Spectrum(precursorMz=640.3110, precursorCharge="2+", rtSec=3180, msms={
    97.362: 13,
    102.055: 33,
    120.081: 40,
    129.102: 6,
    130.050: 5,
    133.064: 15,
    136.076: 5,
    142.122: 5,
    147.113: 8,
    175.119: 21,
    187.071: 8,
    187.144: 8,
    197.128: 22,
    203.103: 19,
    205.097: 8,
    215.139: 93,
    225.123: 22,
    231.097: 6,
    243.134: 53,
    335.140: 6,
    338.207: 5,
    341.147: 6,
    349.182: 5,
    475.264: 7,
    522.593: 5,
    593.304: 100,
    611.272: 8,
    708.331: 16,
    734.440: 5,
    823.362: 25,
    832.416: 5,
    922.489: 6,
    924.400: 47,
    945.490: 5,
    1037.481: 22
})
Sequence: ELLTN(deam)DPFSSR
Confidence: confident, 99%
PTMs: deamidation on N5
Elemental formula: C55H86N14O21
Mass error: -1.4 ppm
Explained intensity: 73%
Protein: Uncharacterized lipoprotein YbjP (ybjP, P75818)
Protein positions: 86-96
Protein's organism: Escherichia coli
Neutral mass: 1278.607 Da
Fragment matches:
102.055	a1
120.081	imm F
175.119	y1
215.139	a2
225.123	b2-H2O
243.134	b2
338.207	b3-H2O
349.182	y3
593.304	y5
708.331	y6
823.362	y7
924.400	y8
1037.481	y9

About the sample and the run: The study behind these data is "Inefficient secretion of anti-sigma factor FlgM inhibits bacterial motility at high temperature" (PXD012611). Taxon: Escherichia coli. Sample conditions: run type: fraction series; material: cells; pool: peptides of all growth temperatures (37°C and 42°C); extract: high pH reversed-phase peptide fraction. Digestion of the proteins employed trypsin. Mass spectrometer used: Q Exactive.